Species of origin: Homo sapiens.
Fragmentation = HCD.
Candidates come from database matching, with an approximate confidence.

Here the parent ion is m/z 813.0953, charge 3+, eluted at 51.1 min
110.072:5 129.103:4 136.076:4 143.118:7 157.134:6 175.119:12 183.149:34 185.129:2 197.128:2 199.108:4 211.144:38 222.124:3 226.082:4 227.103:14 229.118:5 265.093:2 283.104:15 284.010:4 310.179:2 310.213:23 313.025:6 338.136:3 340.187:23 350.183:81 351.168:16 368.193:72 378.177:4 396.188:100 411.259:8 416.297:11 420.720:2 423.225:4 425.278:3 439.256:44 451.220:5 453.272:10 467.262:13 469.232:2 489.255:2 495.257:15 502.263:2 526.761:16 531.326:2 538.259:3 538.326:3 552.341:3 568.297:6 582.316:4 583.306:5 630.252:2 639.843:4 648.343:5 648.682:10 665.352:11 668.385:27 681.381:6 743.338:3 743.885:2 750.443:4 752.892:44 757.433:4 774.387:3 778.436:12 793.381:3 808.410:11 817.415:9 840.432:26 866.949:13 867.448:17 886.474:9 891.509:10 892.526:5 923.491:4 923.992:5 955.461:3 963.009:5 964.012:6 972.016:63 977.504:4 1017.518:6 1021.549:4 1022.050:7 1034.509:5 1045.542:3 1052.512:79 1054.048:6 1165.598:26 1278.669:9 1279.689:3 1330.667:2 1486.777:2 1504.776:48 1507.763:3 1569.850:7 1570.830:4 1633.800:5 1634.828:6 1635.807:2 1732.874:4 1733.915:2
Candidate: (-17.03)-QNGIVPIVEPEILPDGDHDLKR, 99%
PTMs: cyclisation to pyroglutamate on the N-terminus
Formula: C108H173N29O35
Theoretical neutral mass: 2436.2649 Da
Precursor mass error: -0.3 ppm
Intensity explained: 74%
Bonds covered: 17 of 21
What each peak is:
| m/z | ion |
|---|---|
| 175.119 | y(1) |
| 416.297 | y(3) |
| 531.326 | y(4) |
| 668.385 | y(5) |
| 840.432 | y(7) |
| 420.720 | y(7)++ |
| 955.461 | y(8) |
| 1052.512 | y(9) |
| 526.761 | y(9)++ |
| 1165.598 | y(10) |
| 583.306 | y(10)++ |
| 639.843 | y(11)++ |
| 1504.776 | y(13) |
| 752.892 | y(13)++ |
| 817.415 | y(14)++ |
| 1732.874 | y(15) |
| 866.949 | y(15)++ |
| 923.491 | y(16)++ |
| 972.016 | y(17)++ |
| 1021.549 | y(18)++ |
| 226.082 | b(2) |
| 283.104 | b(3) |
| 396.188 | b(4) |
| 495.257 | b(5) |
| 469.232 | y(8)-H2O++ |
| 1034.509 | y(9)-H2O |
| 1486.777 | y(13)-H2O |
| 743.885 | y(13)-H2O++ |
| 808.410 | y(14)-H2O++ |
| 963.009 | y(17)-H2O++ |
| 265.093 | b(3)-H2O |
| 378.177 | b(4)-H2O |
| 368.193 | a(4) |
| 467.262 | a(5) |
| 183.149 | PI-CO internal |
| 197.128 | VP internal |
| 199.108 | EP-CO internal |
| 211.144 | PI internal |
| 227.103 | EP internal |
| 229.118 | VE internal |
| 310.213 | IVP internal |
| 340.187 | PEI internal |
| 439.256 | PIVE internal |
| 453.272 | PEIL internal |
| 665.352 | PIVEPE internal |
| 110.072 | H immonium |
| 867.448 | y(15)++ isotope |
| 923.992 | y(16)++ isotope |
| 1022.050 | y(18)++ isotope |